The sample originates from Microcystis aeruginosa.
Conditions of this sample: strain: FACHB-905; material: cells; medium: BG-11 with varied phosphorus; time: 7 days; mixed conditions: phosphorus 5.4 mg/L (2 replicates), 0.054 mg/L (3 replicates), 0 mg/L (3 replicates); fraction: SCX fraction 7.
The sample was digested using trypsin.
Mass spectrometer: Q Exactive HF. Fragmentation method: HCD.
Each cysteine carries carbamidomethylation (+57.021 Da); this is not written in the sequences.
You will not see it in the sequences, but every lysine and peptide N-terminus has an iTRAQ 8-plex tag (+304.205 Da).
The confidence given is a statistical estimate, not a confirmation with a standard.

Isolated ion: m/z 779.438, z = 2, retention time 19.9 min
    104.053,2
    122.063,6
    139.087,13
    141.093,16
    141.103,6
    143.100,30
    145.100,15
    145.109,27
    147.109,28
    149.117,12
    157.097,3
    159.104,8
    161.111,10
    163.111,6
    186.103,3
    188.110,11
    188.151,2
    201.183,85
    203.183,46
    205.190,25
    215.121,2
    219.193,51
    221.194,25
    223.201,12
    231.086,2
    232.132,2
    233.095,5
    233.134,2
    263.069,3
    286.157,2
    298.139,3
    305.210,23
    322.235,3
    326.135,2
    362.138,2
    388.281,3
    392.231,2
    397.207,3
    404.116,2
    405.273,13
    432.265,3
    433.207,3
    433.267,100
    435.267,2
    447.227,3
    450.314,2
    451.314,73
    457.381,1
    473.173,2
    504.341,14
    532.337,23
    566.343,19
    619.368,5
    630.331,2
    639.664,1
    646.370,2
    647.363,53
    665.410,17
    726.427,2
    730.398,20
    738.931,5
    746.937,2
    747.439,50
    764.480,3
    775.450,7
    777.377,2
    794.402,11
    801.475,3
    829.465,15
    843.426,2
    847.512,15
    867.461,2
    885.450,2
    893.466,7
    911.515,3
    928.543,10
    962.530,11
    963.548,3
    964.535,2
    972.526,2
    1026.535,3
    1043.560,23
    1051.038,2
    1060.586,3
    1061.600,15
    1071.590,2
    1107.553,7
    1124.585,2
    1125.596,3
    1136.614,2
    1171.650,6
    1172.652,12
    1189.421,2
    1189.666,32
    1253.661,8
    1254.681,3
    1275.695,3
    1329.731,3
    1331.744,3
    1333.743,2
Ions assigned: y1 +K = 451.314, y2 +D = 566.343, y3 +V = 665.410, y4 +V = 764.480, y5 +M(ox) = 911.515, y6 +D = 1026.535, y7 +V = 1125.596, b1 +Q = 433.267, b2 +V = 532.337, b3 +D = 647.363, b4 +M(ox) = 794.402, b5 +V = 893.466, b7 +VD = 1107.553, y4-NH3 = 747.439, y5-CH4SO = 847.512, b3-NH3 = 630.331, b4-CH4SO = 730.398, b4-NH3 = 777.377, b5-CH4SO = 829.465, b7-CH4SO = 1043.560, a1 = 405.273, a2 = 504.341, a3 = 619.368, int. VDM(ox) = 362.138, imm M = 104.053, whole tag = 305.210
Possible sequences:
* QVDM(ox)VVDK [almost certain]
Modifications: oxidation on M4
Formula: C53[13C]14H116N16[15N]2O21S
Theoretical neutral mass: 1556.8694 Da
Share of listed intensity explained: 44%
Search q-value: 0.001
Taxon: Microcystis aeruginosa